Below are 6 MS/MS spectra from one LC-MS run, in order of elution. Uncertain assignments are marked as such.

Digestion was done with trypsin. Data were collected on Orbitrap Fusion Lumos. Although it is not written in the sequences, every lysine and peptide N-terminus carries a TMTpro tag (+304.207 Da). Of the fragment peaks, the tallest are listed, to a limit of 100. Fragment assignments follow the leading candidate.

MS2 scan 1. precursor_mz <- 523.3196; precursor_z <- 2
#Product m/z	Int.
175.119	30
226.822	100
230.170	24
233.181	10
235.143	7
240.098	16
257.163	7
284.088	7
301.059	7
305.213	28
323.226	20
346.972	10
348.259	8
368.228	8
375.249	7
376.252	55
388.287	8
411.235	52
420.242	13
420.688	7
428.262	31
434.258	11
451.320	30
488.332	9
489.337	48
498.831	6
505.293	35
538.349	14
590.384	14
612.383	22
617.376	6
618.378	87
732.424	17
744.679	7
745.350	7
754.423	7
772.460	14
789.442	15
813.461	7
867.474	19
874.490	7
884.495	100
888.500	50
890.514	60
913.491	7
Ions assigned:
618.378,b3
411.235,y4-NH3
505.293,b2
428.262,y4
175.119,y1
305.213,whole tag
612.383,y6
590.384,a3
772.460,b5
434.258,b1
257.163,y2-NH3
Leading candidate: EAIPGVR
ID confidence: low, 50%
Also possible: none close
Precursor neutral mass: 1044.625 Da

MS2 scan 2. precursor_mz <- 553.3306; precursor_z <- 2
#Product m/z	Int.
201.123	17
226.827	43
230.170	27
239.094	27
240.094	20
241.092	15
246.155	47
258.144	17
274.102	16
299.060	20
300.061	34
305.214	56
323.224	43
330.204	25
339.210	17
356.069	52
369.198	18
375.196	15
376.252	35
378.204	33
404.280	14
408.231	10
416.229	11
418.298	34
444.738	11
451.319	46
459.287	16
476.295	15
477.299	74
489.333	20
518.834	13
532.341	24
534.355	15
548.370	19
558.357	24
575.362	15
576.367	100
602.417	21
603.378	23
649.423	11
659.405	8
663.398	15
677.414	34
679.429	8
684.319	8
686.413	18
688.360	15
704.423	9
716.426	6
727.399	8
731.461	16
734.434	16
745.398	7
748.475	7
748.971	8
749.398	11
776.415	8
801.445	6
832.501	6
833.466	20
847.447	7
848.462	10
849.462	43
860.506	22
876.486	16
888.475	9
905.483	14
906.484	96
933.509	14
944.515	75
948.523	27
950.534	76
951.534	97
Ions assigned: -
Leading candidate: no reliable match
Precursor neutral mass: 1104.647 Da
A peptide near this m/z would explain some peaks: VGAATEVEM[+15.9949]K (3+, m/z 553.65): y1 451.319, b3 532.341, b4 603.378, b5 704.423, y3 727.399, b6 833.466

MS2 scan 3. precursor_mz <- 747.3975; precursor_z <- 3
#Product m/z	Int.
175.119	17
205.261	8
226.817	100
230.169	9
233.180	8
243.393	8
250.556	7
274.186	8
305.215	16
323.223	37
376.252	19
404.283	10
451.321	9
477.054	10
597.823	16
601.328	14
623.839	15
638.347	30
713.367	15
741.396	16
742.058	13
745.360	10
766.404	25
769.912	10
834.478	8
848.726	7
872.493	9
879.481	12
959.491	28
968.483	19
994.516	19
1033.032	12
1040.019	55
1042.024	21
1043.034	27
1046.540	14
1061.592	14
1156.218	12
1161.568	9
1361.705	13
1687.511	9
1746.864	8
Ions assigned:
175.119,y1
305.215,whole tag
597.823,b7²⁺
741.396,precursor-H2O³⁺
713.367,b10²⁺
1061.592,b6-H2O
1046.540,y10
601.328,y5
769.912,b11²⁺
1161.568,y11
834.478,b4-NH3
274.186,y2
Leading candidate: RNIYIDDSSGLTPTEVR
ID confidence: high, 95%
Also possible: none close
Precursor neutral mass: 2239.171 Da | Order taken from the database: R1-D6, S8-G10, P13-E15

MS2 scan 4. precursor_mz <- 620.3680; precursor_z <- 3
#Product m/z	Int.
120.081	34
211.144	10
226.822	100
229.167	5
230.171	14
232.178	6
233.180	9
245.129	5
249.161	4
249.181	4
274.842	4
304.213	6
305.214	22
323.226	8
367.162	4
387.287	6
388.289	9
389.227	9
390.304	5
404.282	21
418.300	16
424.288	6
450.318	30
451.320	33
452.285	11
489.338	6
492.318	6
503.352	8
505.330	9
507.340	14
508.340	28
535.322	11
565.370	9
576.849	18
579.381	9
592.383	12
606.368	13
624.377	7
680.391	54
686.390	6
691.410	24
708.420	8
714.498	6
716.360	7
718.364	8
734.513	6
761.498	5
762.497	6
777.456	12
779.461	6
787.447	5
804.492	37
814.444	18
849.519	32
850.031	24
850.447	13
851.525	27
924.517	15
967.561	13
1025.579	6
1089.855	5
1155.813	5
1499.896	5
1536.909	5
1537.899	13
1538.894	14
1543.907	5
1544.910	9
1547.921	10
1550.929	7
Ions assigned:
804.492,b4
451.320,y1
691.410,b3
305.214,whole tag
967.561,b5
579.381,y2
505.330,b2
708.420,y3
779.461,y4
Leading candidate: SLWLYLAEQK
ID confidence: high, 90%
Also possible: none close
Precursor neutral mass: 1858.082 Da | Order taken from the database: S1-L2

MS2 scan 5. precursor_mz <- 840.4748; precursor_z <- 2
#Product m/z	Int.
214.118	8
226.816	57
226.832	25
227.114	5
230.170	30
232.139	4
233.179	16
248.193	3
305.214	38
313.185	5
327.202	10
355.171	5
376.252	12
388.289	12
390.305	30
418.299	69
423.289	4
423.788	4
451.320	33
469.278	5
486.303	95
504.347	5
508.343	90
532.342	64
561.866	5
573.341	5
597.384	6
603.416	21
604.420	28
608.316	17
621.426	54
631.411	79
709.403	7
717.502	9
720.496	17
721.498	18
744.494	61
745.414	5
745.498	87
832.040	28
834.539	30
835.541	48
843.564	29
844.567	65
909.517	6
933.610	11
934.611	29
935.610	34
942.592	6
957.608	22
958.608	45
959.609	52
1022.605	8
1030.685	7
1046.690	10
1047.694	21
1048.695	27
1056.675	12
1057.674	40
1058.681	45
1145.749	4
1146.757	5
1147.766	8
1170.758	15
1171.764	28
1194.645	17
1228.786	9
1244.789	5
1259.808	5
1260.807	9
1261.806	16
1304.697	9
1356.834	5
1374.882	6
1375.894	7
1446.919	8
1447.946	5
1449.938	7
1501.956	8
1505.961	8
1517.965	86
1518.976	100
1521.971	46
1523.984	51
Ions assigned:
486.303,y4
305.214,whole tag
1194.645,b8
376.252,b1
1304.697,y11
1022.605,b6
709.403,b3
909.517,b5
469.278,y4-NH3
Leading candidate: AWFTVLGDPLTR
ID confidence: low, 55%
Also possible: none close
Precursor neutral mass: 1678.935 Da
Likely co-fragmented peptide: LNVLVNVLGK (2+, m/z 839.05): y1 451.320, y2 508.343, b2 532.342, y3 621.426, b3 631.411, y4 720.496, b4 744.494, y5 834.539, b5 843.564, y6 933.610, b6 957.608, y7 1046.690, b7 1056.675, y9 1259.808

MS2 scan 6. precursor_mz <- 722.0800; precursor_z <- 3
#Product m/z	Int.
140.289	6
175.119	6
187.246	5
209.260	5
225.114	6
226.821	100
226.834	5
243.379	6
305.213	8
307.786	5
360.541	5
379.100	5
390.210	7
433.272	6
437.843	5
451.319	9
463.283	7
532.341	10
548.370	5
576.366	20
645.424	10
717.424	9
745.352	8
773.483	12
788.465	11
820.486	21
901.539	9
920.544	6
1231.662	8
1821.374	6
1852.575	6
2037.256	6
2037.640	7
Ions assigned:
820.486,b5
576.366,b3
788.465,y7
901.539,y8
717.424,y6
305.213,whole tag
1231.662,y11
390.210,y3
463.283,b2
175.119,y1
548.370,a3
Leading candidate: ASLPFISNELATLISQR
ID confidence: very high, 99%
Also possible: none close
Precursor neutral mass: 2163.218 Da | Order taken from the database: A1-S2, P4-F5, S7-E9, T12-I14, S15-Q16